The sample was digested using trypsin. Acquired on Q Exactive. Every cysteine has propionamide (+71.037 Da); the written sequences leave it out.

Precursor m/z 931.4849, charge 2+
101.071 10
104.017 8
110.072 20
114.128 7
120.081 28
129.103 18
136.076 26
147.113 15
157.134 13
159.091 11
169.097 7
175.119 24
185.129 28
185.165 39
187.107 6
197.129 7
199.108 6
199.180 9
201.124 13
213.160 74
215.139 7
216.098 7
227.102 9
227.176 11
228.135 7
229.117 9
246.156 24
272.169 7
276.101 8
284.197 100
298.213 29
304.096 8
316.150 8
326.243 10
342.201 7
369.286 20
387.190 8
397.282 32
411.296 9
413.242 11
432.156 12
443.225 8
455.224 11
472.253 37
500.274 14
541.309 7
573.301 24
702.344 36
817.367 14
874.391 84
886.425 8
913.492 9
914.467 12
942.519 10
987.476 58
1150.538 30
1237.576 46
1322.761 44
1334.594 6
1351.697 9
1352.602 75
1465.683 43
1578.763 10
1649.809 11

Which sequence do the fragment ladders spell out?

Converting the precursor at m/z 931.4849 (2+) to neutral mass gives 1860.955 Da.

y series, C-terminal residue first, counted from water plus a proton (19.018):
y1 175.119: +156.101 = R
y2 246.156: +71.037 = A
y4 472.253: +226.097 = a gap that could be E + P
y5 573.301: +101.048 = T
y6 702.344: +129.043 = E
y7 817.367: +115.023 = D
y8 874.391: +57.024 = G
y9 987.476: +113.085 = L/I
y10 1150.538: +163.062 = Y
y11 1237.576: +87.038 = S
y12 1352.602: +115.026 = D
y13 1465.683: +113.081 = L/I
y14 1578.763: +113.080 = L/I
y15 1649.809: +71.046 = A
Going from the last y ion to the whole peptide (MH+): 212.15 = a gap that could be L/I + V

Stepping through the b ions from the N-terminus, beginning from a proton (1.007):
b2 213.160: +212.153 = a gap that could be L/I + V
b3 284.197: +71.037 = A
b4 397.282: +113.085 = L/I

From these steps alone: {212.153}ALLDSYLGDET{226.097}AR. Leu and Ile weigh the same, so both are written L.

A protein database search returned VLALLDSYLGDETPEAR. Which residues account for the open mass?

- VL: calculated 212.152, observed 212.153
- PE: calculated 226.095, observed 226.097
Total: 1860.947 Da calculated, 1860.955 Da from the precursor.

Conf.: 0.99
Fragment ions: 136.076 is immonium Y | 157.134 is int. LA-CO | 175.119 is y1 | 185.129 is int. LA | 185.165 is a2 | 199.108 is int. TP | 199.180 is int. LL-CO | 201.124 is int. LD-CO | 213.160 is b2 | 227.102 is int. PE | 227.176 is int. LL | 229.117 is int. LD | 246.156 is y2 | 284.197 is b3 | 298.213 is int. LAL | 316.150 is int. LDS | 342.201 is int. LLD | 369.286 is a4 | 397.282 is b4 | 411.296 is int. LALL | 413.242 is int. ALLD | 455.224 is y4-NH3 | 472.253 is y4 | 573.301 is y5 | 702.344 is y6 | 817.367 is y7 | 874.391 is y8 | 987.476 is y9 | 1150.538 is y10 | 1237.576 is y11 | 1334.594 is y12-H2O | 1352.602 is y12 | 1465.683 is y13 | 1578.763 is y14 | 1649.809 is y15